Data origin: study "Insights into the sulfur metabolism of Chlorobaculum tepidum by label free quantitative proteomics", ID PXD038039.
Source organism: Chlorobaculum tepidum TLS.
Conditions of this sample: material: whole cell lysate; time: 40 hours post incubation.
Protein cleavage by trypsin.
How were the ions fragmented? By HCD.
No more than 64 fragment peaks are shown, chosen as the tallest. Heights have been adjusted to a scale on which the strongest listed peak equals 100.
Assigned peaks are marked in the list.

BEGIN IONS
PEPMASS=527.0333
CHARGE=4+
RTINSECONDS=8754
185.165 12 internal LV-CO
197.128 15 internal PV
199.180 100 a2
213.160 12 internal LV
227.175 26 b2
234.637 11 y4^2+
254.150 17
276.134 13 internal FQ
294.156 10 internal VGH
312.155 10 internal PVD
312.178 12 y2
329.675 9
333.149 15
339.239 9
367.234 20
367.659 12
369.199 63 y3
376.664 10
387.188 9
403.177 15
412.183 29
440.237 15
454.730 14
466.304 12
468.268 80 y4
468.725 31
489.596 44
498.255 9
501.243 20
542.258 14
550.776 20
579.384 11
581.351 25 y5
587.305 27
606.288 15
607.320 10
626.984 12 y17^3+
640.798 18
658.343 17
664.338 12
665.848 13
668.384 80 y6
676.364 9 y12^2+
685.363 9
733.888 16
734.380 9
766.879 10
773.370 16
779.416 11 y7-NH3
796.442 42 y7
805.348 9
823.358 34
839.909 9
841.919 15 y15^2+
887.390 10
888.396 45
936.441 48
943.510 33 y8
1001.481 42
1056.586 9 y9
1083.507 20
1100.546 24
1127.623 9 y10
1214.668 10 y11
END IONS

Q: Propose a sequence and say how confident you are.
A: LLPVDSEHSAIFQSLVGHR
Conf.: 0.99
Likely co-fragmented peptide: LPGVIVLDDAFQHR [z=3] - b4 367.234, y3 440.237, b6 579.384, y4 587.305, y5 658.343, y6 773.370, y7 888.396, y8 1001.481, y9 1100.546